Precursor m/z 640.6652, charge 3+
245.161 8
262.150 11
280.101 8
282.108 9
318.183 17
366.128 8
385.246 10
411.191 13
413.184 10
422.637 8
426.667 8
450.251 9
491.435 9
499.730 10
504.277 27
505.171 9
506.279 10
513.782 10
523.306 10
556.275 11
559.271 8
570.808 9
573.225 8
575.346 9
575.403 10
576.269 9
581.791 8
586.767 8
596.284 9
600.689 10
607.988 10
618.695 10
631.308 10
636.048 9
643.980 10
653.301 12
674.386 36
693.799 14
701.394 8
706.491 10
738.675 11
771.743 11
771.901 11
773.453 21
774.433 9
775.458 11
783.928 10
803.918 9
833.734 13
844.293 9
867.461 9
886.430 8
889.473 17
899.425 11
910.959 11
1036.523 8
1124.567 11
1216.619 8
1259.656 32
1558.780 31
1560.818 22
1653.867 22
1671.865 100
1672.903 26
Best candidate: TFLGLEHSFDVGLELSR 90%
Elemental formula: C87H134N22O27 | Precursor mass error: -2.7 ppm | Intensity explained: 34% | Bonds covered: 7 of 16 | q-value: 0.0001 | Precursor neutral mass: 1918.974 Da | Residues the ladder does not order: T1-F2, G4-E6, H7-D10, G12-L13, E14-L15, S16-R17
Assignments:
262.150  y2
318.183  FLG internal
504.277  y4
674.386  y6
773.453  y7
1259.656  y11
1558.780  y14
1653.867  y15-H2O
1671.865  y15

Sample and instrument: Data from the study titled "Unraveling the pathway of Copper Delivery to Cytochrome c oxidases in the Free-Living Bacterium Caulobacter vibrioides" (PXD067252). The sample comes from Caulobacter vibrioides NA1000. Sample conditions: strain: NA1000; material: whole cells. The proteins had been digested by trypsin. MS used: timsTOF Pro.